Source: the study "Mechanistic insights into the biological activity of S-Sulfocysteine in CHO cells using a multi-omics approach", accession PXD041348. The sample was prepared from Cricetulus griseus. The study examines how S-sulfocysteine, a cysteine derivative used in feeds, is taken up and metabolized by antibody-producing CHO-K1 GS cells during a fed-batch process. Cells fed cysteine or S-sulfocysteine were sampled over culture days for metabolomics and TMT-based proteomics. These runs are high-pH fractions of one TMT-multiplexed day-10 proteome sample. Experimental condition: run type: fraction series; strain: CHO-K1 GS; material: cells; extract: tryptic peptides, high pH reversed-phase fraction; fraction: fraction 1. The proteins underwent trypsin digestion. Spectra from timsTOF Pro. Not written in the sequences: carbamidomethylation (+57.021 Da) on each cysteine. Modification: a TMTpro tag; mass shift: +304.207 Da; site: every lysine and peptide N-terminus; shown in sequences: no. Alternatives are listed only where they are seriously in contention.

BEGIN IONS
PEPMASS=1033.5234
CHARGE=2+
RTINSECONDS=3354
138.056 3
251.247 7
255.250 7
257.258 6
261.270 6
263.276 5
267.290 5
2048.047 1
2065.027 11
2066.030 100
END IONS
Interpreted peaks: prec at 2066.030
Candidate: VSTAPSSEEGSGAAPGTTR
Confidence: tentative, 60%
Neutral mass: 2065.032 Da